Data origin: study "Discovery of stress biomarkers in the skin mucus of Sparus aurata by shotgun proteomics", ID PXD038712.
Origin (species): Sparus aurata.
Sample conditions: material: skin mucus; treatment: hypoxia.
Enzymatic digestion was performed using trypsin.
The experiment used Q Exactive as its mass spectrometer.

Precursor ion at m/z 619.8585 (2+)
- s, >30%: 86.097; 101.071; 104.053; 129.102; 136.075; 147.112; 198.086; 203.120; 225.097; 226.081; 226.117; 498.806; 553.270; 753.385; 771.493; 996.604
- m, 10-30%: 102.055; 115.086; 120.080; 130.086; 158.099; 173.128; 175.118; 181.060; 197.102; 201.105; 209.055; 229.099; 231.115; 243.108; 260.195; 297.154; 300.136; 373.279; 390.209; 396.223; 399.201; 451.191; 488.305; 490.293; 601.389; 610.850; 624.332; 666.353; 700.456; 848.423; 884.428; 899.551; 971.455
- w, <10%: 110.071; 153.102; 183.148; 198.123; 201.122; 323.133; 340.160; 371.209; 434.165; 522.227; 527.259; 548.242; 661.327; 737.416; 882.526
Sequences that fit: {"QNPQAVLDILK": 0.99}
Modifications: none; Cleavages seen: 9 of 10; Source protein: non-specific serine/threonine protein kinase (PAK2, A0A671VCP9); Protein positions: 135-145; Observed mass: 1237.702 Da; Order not shown by the fragments: Q1-N2
Ions assigned: 86.097 -> Imm-L/I, 101.071 -> a1, 129.102 -> y1-H2O, 130.086 -> y1-NH3, 147.112 -> y1, 198.123 -> int. PQ-CO, 225.097 -> b2-H2O, 226.081 -> b2-NH3, 226.117 -> int. PQ, 243.108 -> b2, 260.195 -> y2, 297.154 -> int. PQA, 323.133 -> b3-NH3, 340.160 -> b3, 373.279 -> y3, 396.223 -> int. PQAV, 451.191 -> b4-NH3, 488.305 -> y4, 490.293 -> y9-NH3^2+, 498.806 -> y9^2+, 522.227 -> b5-NH3, 601.389 -> y5, 610.850 -> prec-H2O^2+, 624.332 -> int. PQAVLD, 700.456 -> y6, 771.493 -> y7, 848.423 -> b8-H2O, 882.526 -> y8-NH3, 899.551 -> y8, 996.604 -> y9
Probably co-isolated: MVPMAVQQSMSIYSQR, charge 3, m/z 619.30; its peaks: 175.118 -> y1, 231.115 -> b2, 390.209 -> y3, 553.270 -> y4, 666.353 -> y5, 753.385 -> y6, 884.428 -> y7, 971.455 -> y8